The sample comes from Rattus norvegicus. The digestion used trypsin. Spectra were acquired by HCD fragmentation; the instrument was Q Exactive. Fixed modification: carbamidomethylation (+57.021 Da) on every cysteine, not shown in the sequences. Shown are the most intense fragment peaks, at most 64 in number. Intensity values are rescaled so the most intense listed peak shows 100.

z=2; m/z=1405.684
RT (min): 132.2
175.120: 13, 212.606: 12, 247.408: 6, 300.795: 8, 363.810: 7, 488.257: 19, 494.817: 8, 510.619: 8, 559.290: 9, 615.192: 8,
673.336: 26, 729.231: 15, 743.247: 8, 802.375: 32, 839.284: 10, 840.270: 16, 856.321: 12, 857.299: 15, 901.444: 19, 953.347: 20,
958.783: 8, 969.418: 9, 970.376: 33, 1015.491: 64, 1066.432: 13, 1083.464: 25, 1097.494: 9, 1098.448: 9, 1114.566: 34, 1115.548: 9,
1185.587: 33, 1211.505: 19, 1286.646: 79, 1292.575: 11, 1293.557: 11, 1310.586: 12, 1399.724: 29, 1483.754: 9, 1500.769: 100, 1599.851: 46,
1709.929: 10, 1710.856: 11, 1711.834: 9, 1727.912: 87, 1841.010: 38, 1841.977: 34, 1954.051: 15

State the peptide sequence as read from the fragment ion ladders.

Precursor record: m/z 1405.684 | charge 2+ | neutral mass 2809.353 Da.

Here is the y series, read from the C-terminus and starting from water plus a proton (19.018):
y1 175.120: +156.102 = R
y? 488.257: +313.137 = an unassigned stretch
y? 559.290: +71.033 = A
y? 673.336: +114.046 = N
y? 802.375: +129.039 = E
y? 901.444: +99.069 = V
y? 1015.491: +114.047 = N
y? 1114.566: +99.075 = V
y? 1185.587: +71.021 = A
y? 1286.646: +101.059 = T
y? 1399.724: +113.078 = L/I
y? 1500.769: +101.045 = T
y? 1599.851: +99.082 = V
y? 1727.912: +128.061 = Q
y? 1841.010: +113.098 = L/I
Going from the last y ion to the whole peptide (MH+): 969.35 = an unassigned stretch

b ladder from the N-terminus, baseline proton = 1.007:
b? 729.231: +728.224 = an unassigned stretch
b? 857.299: +128.068 = Q
b? 970.376: +113.077 = L/I
b? 1083.464: +113.088 = L/I
b? 1211.505: +128.041 = Q
b? 1310.586: +99.081 = V

The steps fix {728.224}QLLQVTLTAVNVENA{313.137}R, where a mass stands for residues that they leave open. Leu and Ile weigh the same, so both are written L.

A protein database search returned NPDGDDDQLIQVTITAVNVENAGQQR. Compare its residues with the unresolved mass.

- NPDGDDD: calculated 728.225, observed 728.224
- GQQ: calculated 313.139, observed 313.137
Whole peptide: calculated 2809.348 Da, measured 2809.353.

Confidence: 99%
Peak annotations:
175.12 y_1 +R
488.26 y_4 +GQQ
559.29 y_5 +A
673.34 y_6 +N
802.38 y_7 +E
901.44 y_8 +V
1015.49 y_9 +N
1114.57 y_10 +V
1185.59 y_11 +A
1286.65 y_12 +T
1399.72 y_13 +I
1500.77 y_14 +T
1599.85 y_15 +V
1727.91 y_16 +Q
1841.01 y_17 +I
1954.05 y_18 +L
729.23 b_7
857.30 b_8 +Q
970.38 b_9 +L
1083.46 b_10 +I
1211.51 b_11 +Q
1310.59 b_12 +V
1483.75 y_14-NH3
1710.86 y_16-NH3
839.28 b_8-H2O
840.27 b_8-NH3
953.35 b_9-NH3
1066.43 b_10-NH3
1292.58 b_12-H2O
1293.56 b_12-NH3
615.19 int. PDGDDD